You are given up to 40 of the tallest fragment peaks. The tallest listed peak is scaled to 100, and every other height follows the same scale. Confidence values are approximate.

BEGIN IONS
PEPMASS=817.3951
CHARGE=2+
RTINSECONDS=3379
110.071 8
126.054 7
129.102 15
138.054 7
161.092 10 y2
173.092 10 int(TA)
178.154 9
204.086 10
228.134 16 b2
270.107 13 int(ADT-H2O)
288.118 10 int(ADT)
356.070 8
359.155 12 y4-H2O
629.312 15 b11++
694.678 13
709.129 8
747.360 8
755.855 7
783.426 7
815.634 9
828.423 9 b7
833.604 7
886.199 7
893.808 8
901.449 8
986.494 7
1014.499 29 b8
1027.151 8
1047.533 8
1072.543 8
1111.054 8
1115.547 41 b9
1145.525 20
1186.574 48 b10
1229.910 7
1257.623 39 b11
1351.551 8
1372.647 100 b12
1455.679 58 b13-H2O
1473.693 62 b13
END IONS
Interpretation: LNEDLRSWTAADTAA (confidence 0.99)
Formula: C69H108N20O26
Calculated mass: 1632.7744 Da
Cleavages seen: 8 of 14
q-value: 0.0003

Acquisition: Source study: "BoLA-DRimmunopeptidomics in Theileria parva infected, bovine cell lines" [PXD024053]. Material from Bos taurus was analysed. Which protease was used? None; the peptides were measured undigested.